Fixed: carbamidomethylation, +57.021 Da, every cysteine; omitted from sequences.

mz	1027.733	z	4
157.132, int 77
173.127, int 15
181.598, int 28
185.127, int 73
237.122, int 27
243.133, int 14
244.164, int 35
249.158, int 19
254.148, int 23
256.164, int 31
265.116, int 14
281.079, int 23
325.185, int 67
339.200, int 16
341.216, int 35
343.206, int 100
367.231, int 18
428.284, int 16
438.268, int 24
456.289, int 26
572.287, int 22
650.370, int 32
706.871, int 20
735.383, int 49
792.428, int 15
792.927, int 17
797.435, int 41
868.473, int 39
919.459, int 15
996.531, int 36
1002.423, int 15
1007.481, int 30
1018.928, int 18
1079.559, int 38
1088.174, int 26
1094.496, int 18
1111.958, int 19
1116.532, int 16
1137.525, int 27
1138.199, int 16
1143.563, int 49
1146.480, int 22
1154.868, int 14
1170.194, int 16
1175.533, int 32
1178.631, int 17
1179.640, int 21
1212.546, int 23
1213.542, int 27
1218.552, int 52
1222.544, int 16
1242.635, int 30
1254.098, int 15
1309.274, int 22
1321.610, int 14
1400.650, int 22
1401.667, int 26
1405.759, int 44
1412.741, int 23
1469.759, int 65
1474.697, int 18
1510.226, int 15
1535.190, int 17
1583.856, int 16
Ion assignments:
343.206 y3
456.289 y4
650.370 y6
797.435 y7
868.473 y8
996.531 y9
1143.563 y10
572.287 y10++
1242.635 y11
1412.741 y13
706.871 y13++
1469.759 y14
735.383 y14++
1400.650 y26++
185.127 b2
256.164 b3
1178.631 y11-CH4SO
1405.759 y14-CH4SO
325.185 b4-H2O
438.268 b5-H2O
157.132 a2
243.133 internal IE
341.216 internal IGGL
1179.640 y11-CH4SO isotope
Putative IDs:
1) ALASIEDFNEAFGTHFSDEEVDTIGGLVM(+15.99)QAFGHLPAR, probability 90%
Mods: oxidation on M29
Molecular formula: C182H271N47O60S
Monoisotopic mass: 4106.9320 Da
Intensity explained: 53%
Precursor neutral mass: 4106.903 Da
Order taken from the database: A1-L2, S4-F12, G13-I24, G26-L27, G33-H34, P36-R38

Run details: Digested with trypsin. Instrument: Orbitrap Fusion Lumos; fragmentation: HCD.